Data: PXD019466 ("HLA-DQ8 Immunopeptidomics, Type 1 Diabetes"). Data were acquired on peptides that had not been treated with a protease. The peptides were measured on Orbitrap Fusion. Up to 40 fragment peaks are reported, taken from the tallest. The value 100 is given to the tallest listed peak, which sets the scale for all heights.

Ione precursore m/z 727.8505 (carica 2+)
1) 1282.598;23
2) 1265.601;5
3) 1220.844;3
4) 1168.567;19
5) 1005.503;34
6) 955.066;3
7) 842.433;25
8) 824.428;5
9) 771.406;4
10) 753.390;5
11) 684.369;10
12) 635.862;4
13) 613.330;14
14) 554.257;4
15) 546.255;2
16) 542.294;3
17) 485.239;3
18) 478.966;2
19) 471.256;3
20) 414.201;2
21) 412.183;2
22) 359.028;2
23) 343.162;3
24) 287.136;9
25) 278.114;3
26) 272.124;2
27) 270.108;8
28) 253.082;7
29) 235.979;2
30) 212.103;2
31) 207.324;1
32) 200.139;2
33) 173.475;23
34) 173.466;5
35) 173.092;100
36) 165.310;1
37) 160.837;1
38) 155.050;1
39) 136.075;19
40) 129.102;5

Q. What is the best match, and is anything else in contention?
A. AKAAEAAASAYYNPG (confidence 99%)

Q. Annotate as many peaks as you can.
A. 173.09 [y2] | 1005.50 [b11] | 842.43 [b10] | 1282.60 [b13] | 136.08 [immonium Y] | 1168.57 [b12] | 613.33 [b7] | 684.37 [b8] | 287.14 [y3] | 270.11 [y3-NH3] | 753.39 [b9-H2O] | 824.43 [b10-H2O] | 771.41 [b9] | 278.11 [internal-YN] | 343.16 [internal-AAEA] | 542.29 [b6] | 471.26 [b5] | 200.14 [b2] | 212.10 [internal-NP] | 272.12 [internal-AAE]

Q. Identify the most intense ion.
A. m/z 173.092 is labelled y2, which refers to the last 2 residues (PG), charge 1+.

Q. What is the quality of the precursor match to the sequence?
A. Computed m/z 727.8492, giving +1.8 ppm error.